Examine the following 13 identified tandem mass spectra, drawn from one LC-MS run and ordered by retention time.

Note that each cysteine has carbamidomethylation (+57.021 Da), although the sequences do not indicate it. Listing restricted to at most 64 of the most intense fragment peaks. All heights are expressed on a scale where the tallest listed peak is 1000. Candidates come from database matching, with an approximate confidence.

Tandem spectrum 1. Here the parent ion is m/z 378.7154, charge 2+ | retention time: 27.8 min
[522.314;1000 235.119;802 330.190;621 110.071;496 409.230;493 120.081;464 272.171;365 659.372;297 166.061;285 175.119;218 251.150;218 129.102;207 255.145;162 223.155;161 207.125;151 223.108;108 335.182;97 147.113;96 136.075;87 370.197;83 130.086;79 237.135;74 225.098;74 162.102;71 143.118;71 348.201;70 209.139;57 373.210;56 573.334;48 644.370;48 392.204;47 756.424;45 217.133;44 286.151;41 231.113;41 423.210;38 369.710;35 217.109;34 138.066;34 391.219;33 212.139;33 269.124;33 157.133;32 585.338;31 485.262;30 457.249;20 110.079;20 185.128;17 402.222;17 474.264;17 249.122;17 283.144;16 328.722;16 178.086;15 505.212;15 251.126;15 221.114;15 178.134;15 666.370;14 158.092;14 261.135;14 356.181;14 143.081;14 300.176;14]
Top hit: PHLHPR, 0.99
Annotation: 110.071 is immonium H | 158.092 is y1-NH3 | 175.119 is y1 | 207.125 is a2 | 217.109 is b2-H2O | 223.155 is int HL-CO | 235.119 is b2 | 251.150 is int HL | 255.145 is y2-NH3 | 272.171 is y2 | 330.190 is y5^2+ | 348.201 is b3 | 369.710 is p-H2O^2+ | 391.219 is y3-H2O | 392.204 is y3-NH3 | 409.230 is y3 | 485.262 is b4 | 522.314 is y4 | 659.372 is y5 | 756.424 is p

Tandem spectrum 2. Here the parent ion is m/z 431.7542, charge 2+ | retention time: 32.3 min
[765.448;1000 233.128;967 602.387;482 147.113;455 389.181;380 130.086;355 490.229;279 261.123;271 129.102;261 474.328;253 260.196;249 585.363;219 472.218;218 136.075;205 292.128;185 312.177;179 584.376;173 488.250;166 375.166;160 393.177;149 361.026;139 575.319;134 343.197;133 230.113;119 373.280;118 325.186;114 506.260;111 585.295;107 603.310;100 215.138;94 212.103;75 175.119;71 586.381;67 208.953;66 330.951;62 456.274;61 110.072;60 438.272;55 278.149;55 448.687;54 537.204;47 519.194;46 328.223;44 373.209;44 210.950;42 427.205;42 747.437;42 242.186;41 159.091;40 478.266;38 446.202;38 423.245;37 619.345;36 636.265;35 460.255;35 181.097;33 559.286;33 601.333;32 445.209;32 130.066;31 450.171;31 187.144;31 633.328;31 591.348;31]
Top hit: PYQTLIK, 0.99
Annotation: 129.102 is y1-H2O | 130.086 is y1-NH3 | 136.075 is immonium Y | 147.113 is y1 | 187.144 is int TL-CO | 212.103 is int QT-H2O | 215.138 is int TL | 230.113 is int QT | 233.128 is a2 | 242.186 is y2-H2O | 260.196 is y2 | 261.123 is b2 | 292.128 is int YQ | 325.186 is int QTL-H2O | 328.223 is int TLI | 343.197 is int QTL | 373.280 is y3 | 375.166 is int YQT-H2O | 389.181 is b3 | 393.177 is int YQT | 423.245 is p-NH3^2+ | 472.218 is b4-H2O | 474.328 is y4 | 490.229 is b4 | 506.260 is int YQTL | 575.319 is a5 | 584.376 is y5-H2O | 585.363 is y5-NH3 | 602.387 is y5 | 603.310 is b5 | 747.437 is y6-H2O | 765.448 is y6

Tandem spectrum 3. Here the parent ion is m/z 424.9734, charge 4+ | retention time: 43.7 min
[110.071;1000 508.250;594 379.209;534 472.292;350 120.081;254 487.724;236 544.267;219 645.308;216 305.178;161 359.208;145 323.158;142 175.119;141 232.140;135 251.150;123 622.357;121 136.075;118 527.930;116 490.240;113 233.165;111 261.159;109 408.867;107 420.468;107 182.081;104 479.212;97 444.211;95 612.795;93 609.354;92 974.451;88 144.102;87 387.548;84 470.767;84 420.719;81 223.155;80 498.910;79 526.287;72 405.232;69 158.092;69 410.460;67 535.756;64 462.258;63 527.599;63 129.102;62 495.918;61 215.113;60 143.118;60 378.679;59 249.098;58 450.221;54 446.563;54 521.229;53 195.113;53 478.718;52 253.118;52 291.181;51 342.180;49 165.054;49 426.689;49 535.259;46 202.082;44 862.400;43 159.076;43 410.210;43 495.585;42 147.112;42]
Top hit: (+42.01)-GIFLHLSNQHEFGR, 0.90
Annotation: 110.071 is immonium H | 120.081 is immonium F | 158.092 is y1-NH3 | 175.119 is y1 | 195.113 is b2-H2O | 202.082 is int SN | 215.113 is y2-NH3 | 223.155 is int LH-CO | 232.140 is y2 | 233.165 is int IF-CO | 251.150 is int LH | 261.159 is int IF | 323.158 is y5^2+ | 342.180 is b3-H2O | 378.679 is y6-NH3^2+ | 379.209 is y3 | 408.867 is y10^3+ | 420.468 is p-H2O^4+ | 420.719 is p-H2O^4+ 13C | 444.211 is y7^2+ | 446.563 is y11^3+ | 478.718 is y8-H2O^2+ | 479.212 is y8-NH3^2+ | 487.724 is y8^2+ | 490.240 is y4-H2O | 495.585 is y12^3+ | 495.918 is y12^3+ 13C | 508.250 is y4 | 535.259 is y9-H2O^2+ | 535.756 is y9-NH3^2+ | 544.267 is y9^2+ | 612.795 is y10^2+ | 645.308 is y5 | 974.451 is y8

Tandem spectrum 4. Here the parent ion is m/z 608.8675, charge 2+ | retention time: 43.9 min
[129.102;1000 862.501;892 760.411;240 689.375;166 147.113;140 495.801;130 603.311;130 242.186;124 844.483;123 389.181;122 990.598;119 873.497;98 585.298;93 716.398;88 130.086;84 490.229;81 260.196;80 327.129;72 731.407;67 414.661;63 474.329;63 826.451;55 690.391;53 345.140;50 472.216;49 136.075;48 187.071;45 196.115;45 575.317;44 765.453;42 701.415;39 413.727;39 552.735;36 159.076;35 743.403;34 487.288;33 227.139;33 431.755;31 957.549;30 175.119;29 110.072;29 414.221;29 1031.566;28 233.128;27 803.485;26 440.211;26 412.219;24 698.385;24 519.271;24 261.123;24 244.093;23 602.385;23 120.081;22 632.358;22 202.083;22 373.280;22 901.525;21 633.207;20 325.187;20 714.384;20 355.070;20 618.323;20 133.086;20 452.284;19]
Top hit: (+42.01)-AIKPYQTLIK, 0.99
Annotation: 129.102 is y1-H2O | 130.086 is y1-NH3 | 136.075 is immonium Y | 147.113 is y1 | 227.139 is b2 | 242.186 is y2-H2O | 260.196 is y2 | 373.280 is y3 | 389.181 is int PYQ | 413.727 is b7-H2O^2+ | 414.221 is b7-NH3^2+ | 431.755 is y7^2+ | 452.284 is b4 | 474.329 is y4 | 487.288 is y8-NH3^2+ | 490.229 is int PYQT | 495.801 is y8^2+ | 602.385 is y5 | 603.311 is int PYQTL | 716.398 is int PYQTLI | 743.403 is b6 | 765.453 is y6 | 826.451 is b7-H2O | 844.483 is y7-H2O | 862.501 is y7 | 990.598 is y8

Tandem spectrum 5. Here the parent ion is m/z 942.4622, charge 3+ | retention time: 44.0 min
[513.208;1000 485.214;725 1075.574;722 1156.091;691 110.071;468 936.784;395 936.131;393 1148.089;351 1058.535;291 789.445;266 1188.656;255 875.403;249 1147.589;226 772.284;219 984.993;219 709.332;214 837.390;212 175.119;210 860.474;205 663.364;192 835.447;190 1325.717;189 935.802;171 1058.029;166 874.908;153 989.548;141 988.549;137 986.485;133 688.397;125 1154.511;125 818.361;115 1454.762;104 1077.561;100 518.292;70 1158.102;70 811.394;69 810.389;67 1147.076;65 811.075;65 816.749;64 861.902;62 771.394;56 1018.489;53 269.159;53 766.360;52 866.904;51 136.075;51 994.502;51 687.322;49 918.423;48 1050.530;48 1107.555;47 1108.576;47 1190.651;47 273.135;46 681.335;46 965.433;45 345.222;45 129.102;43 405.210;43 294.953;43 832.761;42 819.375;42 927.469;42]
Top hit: Q(+0.98)TYHPVGAWDSKEHLSQATGILTER, 0.98
Annotation: 110.071 is immonium H | 136.075 is immonium Y | 175.119 is y1 | 405.210 is y3 | 513.208 is b4-H2O | 518.292 is y4 | 663.364 is y12^2+ | 688.397 is y6 | 709.332 is b6-H2O | 766.360 is b7-H2O | 789.445 is y7 | 819.375 is b14^2+ | 835.447 is y15^2+ | 837.390 is b8-H2O | 860.474 is y8 | 866.904 is b15-H2O^2+ | 936.784 is p-NH3^3+ | 988.549 is y9 | 989.548 is y9 13C | 1058.535 is y10-NH3 | 1075.574 is y10 | 1148.089 is y21^2+ | 1188.656 is y11 | 1325.717 is y12 | 1454.762 is y13

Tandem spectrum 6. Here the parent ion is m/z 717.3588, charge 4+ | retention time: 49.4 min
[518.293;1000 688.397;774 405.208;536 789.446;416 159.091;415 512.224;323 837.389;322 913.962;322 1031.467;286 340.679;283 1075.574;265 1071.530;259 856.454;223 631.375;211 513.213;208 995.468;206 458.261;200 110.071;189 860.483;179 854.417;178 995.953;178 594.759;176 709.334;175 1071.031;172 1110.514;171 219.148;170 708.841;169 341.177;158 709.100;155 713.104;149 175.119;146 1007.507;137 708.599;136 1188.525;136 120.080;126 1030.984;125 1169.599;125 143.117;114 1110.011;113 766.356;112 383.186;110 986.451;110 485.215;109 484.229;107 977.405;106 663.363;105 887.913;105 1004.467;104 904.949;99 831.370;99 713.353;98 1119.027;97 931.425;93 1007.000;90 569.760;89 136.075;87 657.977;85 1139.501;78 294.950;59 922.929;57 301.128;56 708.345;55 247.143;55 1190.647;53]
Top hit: QTYHPVGAWDSK(+42.01)EHLSQATGILTER, 0.99
Annotation: 110.071 is immonium H | 136.075 is immonium Y | 143.117 is immonium K(ac) | 159.091 is immonium W | 175.119 is y1 | 301.128 is int YH | 383.186 is b7-H2O^2+ | 405.208 is y3 | 512.224 is b4-H2O | 513.213 is b4-NH3 | 518.293 is y4 | 631.375 is y5 | 663.363 is y12^2+ | 688.397 is y6 | 708.345 is b6-H2O | 709.334 is b6-NH3 | 713.104 is p-NH3^4+ | 713.353 is p-NH3^4+ 13C | 766.356 is b7-NH3 | 789.446 is y7 | 831.370 is b14-NH3^2+ | 837.389 is b8-NH3 | 854.417 is b8 | 856.454 is y15^2+ | 860.483 is y8 | 887.913 is b15-NH3^2+ | 904.949 is y16-H2O^2+ | 913.962 is y16^2+ | 931.425 is b16-NH3^2+ | 995.468 is b17-NH3^2+ | 1007.000 is y17^2+ | 1007.507 is y17^2+ 13C | 1030.984 is b18-NH3^2+ | 1071.031 is y19^2+ | 1071.530 is y19^2+ 13C | 1075.574 is y10 | 1110.011 is b20-NH3^2+ | 1110.514 is b20-NH3^2+ 13C

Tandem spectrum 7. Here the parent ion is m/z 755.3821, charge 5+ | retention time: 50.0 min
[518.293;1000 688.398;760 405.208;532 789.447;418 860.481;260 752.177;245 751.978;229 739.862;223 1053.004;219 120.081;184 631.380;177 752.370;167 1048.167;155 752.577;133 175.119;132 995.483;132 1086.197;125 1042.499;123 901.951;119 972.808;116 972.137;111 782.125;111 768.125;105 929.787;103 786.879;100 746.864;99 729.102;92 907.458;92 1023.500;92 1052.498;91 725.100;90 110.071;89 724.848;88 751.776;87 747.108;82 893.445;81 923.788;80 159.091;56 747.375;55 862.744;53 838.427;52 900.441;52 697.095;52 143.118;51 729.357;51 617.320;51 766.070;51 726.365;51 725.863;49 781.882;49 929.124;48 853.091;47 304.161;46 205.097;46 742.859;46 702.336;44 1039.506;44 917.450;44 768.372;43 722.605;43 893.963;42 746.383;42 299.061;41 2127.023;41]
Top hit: FGLM(+15.99)QLDKQTYHPVGAWDSKEHLSQATGILTER, 0.90
Annotation: 110.071 is immonium H | 120.081 is immonium F | 159.091 is immonium W | 175.119 is y1 | 205.097 is b2 | 304.161 is y2 | 405.208 is y3 | 518.293 is y4 | 631.380 is y5 | 688.398 is y6 | 739.862 is b12^2+ | 751.776 is p-H2O^5+ | 751.978 is p-NH3^5+ | 752.177 is p-NH3^5+ 13C | 789.447 is y7 | 860.481 is y8 | 901.951 is b16^2+ | 929.124 is b24^3+ | 995.483 is b26^3+ | 1048.167 is b28^3+ | 1052.498 is b18^2+ | 1053.004 is b18^2+ 13C | 2127.023 is b19-CH4SO

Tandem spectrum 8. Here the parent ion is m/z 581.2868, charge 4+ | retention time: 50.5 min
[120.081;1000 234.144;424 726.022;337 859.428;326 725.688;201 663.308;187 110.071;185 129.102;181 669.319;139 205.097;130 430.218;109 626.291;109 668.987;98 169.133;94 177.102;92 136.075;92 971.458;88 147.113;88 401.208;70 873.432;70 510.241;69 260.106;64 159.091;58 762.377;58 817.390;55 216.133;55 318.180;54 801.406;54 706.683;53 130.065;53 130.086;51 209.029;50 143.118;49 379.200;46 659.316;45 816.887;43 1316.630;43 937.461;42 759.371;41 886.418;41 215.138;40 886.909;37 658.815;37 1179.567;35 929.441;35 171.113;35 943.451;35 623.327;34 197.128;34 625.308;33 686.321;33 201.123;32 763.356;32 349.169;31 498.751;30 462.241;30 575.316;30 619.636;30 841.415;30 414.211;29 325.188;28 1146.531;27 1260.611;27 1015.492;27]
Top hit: FGLMQLDKQ(+0.98)TYHPVGAWDSK, 0.99
Annotation: 110.071 is immonium H | 120.081 is immonium F | 129.102 is y1-H2O | 130.086 is y1-NH3 | 136.075 is immonium Y | 143.118 is int GL-CO | 147.113 is y1 | 159.091 is immonium W | 169.133 is int PV-CO | 171.113 is int GL | 177.102 is a2 | 197.128 is int PV | 205.097 is b2 | 216.133 is y2-H2O | 234.144 is y2 | 260.106 is int MQ | 318.180 is b3 | 325.188 is int PVGA | 349.169 is y3 | 414.211 is int VGAW | 430.218 is y8^2+ | 498.751 is y9^2+ | 625.308 is y16^3+ | 626.291 is int PVGAWD | 663.308 is y6 | 668.987 is y17^3+ | 669.319 is y17^3+ 13C | 686.321 is y12-H2O^2+ | 706.683 is y18^3+ | 725.688 is y19^3+ | 726.022 is y19^3+ 13C | 759.371 is y13^2+ | 762.377 is y7 | 816.887 is y14^2+ | 817.390 is y14^2+ 13C | 841.415 is y8-H2O | 859.428 is y8 | 873.432 is y15^2+ | 937.461 is y16^2+ | 1260.611 is y11

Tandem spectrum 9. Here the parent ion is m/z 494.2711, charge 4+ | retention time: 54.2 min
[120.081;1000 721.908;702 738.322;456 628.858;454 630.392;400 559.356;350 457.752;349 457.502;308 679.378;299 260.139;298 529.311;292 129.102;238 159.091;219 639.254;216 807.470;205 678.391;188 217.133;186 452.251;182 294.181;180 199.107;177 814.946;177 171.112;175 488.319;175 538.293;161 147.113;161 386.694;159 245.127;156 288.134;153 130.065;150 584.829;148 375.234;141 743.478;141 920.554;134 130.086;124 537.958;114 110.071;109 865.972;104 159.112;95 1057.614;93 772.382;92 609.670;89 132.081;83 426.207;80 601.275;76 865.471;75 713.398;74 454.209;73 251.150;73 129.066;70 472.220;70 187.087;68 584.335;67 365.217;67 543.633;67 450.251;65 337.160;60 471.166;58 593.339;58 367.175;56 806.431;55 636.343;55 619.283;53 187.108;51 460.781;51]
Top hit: FPTWSVAQHLKGGLSAFK, 0.99
Annotation: 110.071 is immonium H | 120.081 is immonium F | 129.102 is y1-H2O | 130.086 is y1-NH3 | 147.113 is y1 | 159.091 is immonium W | 159.112 is int SV-CO | 171.112 is int VA | 187.108 is int SV | 199.107 is int PT | 217.133 is a2 | 245.127 is b2 | 251.150 is int HL | 260.139 is int TW-CO | 288.134 is int TW | 294.181 is y2 | 337.160 is int AQH | 365.217 is y3 | 452.251 is y4 | 457.502 is y17^4+ | 457.752 is y17^4+ 13C | 460.781 is y9^2+ | 472.220 is int PTWS | 529.311 is y10^2+ | 543.633 is y15^3+ | 584.335 is y11-H2O^2+ | 584.829 is y11-NH3^2+ | 593.339 is y11^2+ | 601.275 is b5-H2O | 609.670 is y17^3+ | 619.283 is b5 | 628.858 is y12^2+ | 678.391 is y13^2+ | 679.378 is y7 | 713.398 is y14-NH3^2+ | 721.908 is y14^2+ | 806.431 is y15-NH3^2+ | 807.470 is y8 | 814.946 is y15^2+ | 865.471 is y16^2+ | 865.972 is y16^2+ 13C | 920.554 is y9 | 1057.614 is y10

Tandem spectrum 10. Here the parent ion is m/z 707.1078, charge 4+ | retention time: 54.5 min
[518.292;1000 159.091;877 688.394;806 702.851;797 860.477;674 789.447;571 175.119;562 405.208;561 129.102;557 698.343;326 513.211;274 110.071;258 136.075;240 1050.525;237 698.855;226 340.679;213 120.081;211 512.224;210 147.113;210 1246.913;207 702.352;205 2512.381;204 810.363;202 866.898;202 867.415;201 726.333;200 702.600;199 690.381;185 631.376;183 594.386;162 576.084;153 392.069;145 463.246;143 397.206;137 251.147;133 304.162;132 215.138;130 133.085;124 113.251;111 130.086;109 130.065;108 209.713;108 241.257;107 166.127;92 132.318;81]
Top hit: QTYHPVGAWDSKEHLSQATGILTER isolated at M+1, 0.90
Annotation: 110.071 is immonium H | 136.075 is immonium Y | 159.091 is immonium W | 175.119 is y1 | 215.138 is int LT | 251.147 is int HL | 304.162 is y2 | 405.208 is y3 | 512.224 is b4-H2O | 513.211 is b4-NH3 | 518.292 is y4 | 631.376 is y5 | 688.394 is y6 | 702.352 is p-H2O^4+ | 702.600 is p-NH3^4+ | 702.851 is p-NH3^4+ 13C | 789.447 is y7 | 810.363 is b14-NH3^2+ | 860.477 is y8 | 866.898 is b15-NH3^2+

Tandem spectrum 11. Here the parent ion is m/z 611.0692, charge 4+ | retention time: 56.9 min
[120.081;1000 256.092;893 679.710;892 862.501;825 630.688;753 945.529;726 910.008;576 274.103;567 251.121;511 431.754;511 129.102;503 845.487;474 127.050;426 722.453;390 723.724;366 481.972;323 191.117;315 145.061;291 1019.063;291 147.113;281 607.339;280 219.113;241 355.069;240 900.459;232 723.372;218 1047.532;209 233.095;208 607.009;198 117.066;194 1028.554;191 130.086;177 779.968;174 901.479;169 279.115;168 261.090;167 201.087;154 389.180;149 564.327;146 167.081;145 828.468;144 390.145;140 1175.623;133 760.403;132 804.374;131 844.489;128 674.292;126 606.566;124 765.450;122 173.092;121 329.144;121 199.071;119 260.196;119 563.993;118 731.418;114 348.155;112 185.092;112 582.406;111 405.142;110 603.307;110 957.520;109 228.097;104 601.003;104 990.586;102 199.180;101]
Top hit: GSEMFAEMDLRAIKPYQTLIK, 0.99
Annotation: 117.066 is a2 | 120.081 is immonium F | 127.050 is b2-H2O | 129.102 is y1-H2O | 130.086 is y1-NH3 | 145.061 is b2 | 147.113 is y1 | 173.092 is int AE-CO | 191.117 is int FA-CO | 201.087 is int AE | 219.113 is int FA | 233.095 is int EM-CO | 251.121 is int MF-CO | 256.092 is b3-H2O | 260.196 is y2 | 261.090 is int EM | 274.103 is b3 | 279.115 is int MF | 348.155 is int FAE | 389.180 is int PYQ | 405.142 is b4 | 431.754 is y7^2+ | 481.972 is y12^3+ | 563.993 is y14^3+ | 564.327 is y14^3+ 13C | 606.566 is p-H2O^4+ | 607.009 is y15^3+ | 607.339 is y15^3+ 13C | 630.688 is y16^3+ | 679.710 is y17^3+ | 722.453 is y12^2+ | 765.450 is y6 | 779.968 is y13^2+ | 844.489 is y7-H2O | 845.487 is y14^2+ | 862.501 is y7 | 910.008 is y15^2+ | 945.529 is y16^2+ | 1019.063 is y17^2+

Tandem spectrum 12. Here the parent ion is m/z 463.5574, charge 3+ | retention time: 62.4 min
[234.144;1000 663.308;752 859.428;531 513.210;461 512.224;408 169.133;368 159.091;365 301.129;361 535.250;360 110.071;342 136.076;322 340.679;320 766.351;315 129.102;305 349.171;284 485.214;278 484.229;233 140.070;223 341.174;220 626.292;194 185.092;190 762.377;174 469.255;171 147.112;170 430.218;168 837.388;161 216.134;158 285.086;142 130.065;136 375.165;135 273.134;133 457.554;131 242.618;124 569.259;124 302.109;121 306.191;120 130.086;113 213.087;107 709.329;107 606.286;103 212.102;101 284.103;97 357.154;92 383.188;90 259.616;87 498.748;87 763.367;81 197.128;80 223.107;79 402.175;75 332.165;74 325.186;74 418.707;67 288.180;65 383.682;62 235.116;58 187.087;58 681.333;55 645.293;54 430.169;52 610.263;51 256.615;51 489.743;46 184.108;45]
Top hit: QTYHPVGAWDSK, 0.99
Annotation: 110.071 is immonium H | 129.102 is y1-H2O | 130.086 is y1-NH3 | 136.076 is immonium Y | 147.112 is y1 | 159.091 is immonium W | 169.133 is int PV-CO | 197.128 is int PV | 212.102 is b2-H2O | 213.087 is b2-NH3 | 216.134 is y2-H2O | 234.144 is y2 | 256.615 is b4-H2O^2+ | 259.616 is y4-NH3^2+ | 273.134 is int YH-CO | 301.129 is int YH | 325.186 is int PVGA | 349.171 is y3 | 375.165 is b3-H2O | 383.188 is b7-H2O^2+ | 383.682 is b7-NH3^2+ | 402.175 is int TYH | 418.707 is b8-H2O^2+ | 430.169 is int GAWD | 430.218 is y8^2+ | 457.554 is p-H2O^3+ | 489.743 is y9-H2O^2+ | 498.748 is y9^2+ | 512.224 is b4-H2O | 513.210 is b4-NH3 | 535.250 is y4 | 569.259 is b10-H2O^2+ | 606.286 is y5 | 610.263 is b5-NH3 | 626.292 is int PVGAWD | 645.293 is y6-H2O | 663.308 is y6 | 709.329 is b6-NH3 | 762.377 is y7 | 766.351 is b7-NH3 | 837.388 is b8-NH3 | 859.428 is y8

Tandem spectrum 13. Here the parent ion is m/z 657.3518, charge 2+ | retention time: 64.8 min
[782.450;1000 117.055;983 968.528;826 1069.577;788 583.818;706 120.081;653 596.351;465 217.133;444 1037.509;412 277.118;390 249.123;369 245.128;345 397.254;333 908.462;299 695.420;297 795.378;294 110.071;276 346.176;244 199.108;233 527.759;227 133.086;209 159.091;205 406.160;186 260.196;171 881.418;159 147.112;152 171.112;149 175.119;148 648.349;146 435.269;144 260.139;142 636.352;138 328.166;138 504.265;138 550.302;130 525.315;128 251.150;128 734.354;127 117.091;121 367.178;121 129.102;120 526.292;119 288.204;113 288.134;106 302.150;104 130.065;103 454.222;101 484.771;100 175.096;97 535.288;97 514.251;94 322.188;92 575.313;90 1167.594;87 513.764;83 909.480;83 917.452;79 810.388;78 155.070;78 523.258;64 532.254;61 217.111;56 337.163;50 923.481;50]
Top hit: FPTWSVAQHLK, 0.99
Annotation: 110.071 is immonium H | 120.081 is immonium F | 129.102 is y1-H2O | 147.112 is y1 | 159.091 is immonium W | 171.112 is int VA | 199.108 is int PT | 217.133 is a2 | 245.128 is b2 | 251.150 is int HL | 260.139 is int TW-CO | 260.196 is y2 | 288.134 is int TW | 328.166 is b3-H2O | 337.163 is int AQH | 346.176 is b3 | 397.254 is y3 | 484.771 is y8^2+ | 525.315 is y4 | 526.292 is y9-H2O^2+ | 527.759 is b9^2+ | 532.254 is b4 | 535.288 is y9^2+ | 583.818 is y10^2+ | 596.351 is y5 | 648.349 is p-H2O^2+ | 695.420 is y6 | 782.450 is y7 | 917.452 is b8 | 968.528 is y8 | 1069.577 is y9 | 1167.594 is b10

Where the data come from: Organism: Homo sapiens. Digestion protease: trypsin. The method of fragmentation was HCD.